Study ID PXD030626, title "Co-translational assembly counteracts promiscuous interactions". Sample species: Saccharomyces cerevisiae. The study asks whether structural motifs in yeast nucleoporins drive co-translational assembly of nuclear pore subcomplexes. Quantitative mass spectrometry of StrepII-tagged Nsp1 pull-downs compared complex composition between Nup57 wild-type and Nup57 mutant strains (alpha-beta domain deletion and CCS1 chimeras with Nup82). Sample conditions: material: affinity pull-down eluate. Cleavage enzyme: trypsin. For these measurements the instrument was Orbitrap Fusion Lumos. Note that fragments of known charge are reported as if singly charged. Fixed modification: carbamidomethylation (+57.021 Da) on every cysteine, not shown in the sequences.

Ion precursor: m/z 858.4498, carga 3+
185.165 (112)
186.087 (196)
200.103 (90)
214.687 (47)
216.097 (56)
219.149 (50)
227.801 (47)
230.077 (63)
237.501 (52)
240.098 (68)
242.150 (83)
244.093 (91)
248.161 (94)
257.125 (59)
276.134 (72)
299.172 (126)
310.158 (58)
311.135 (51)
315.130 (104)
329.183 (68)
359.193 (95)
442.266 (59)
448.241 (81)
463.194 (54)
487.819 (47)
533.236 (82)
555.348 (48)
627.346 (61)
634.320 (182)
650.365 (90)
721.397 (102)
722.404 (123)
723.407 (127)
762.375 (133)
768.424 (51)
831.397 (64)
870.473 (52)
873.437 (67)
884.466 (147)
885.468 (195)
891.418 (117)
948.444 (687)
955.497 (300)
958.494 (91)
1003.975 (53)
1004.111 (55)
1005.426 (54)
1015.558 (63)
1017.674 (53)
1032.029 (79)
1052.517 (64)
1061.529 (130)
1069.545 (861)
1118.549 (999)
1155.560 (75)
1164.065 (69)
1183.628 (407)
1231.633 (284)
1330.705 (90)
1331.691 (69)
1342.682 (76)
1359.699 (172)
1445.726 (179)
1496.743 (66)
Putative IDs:
  GQLTNLLFQAQQLGLGEQWAETK, probability 99%
Modified residues: none
Chemical formula: C115H181N31O36
Theoretical neutral mass: 2572.3286 Da
Mass error: -0.4 ppm
Bonds covered: 14 of 22
Labelled peaks:
186.087  b2
200.103  internal QA
216.097  internal TN
242.150  internal QL
248.161  y2
257.125  internal QQ
276.134  internal FQ
299.172  b3
315.130  internal GEQ
329.183  internal LTN
359.193  y3-H2O
442.266  internal LTNL
448.241  y4
627.346  b6
634.320  y5
723.407  b7-NH3
762.375  y6
870.473  b8-NH3
891.418  y7
948.444  y8
1015.558  b9
1061.529  y9
1118.549  y10
1231.633  y11
1359.699  y12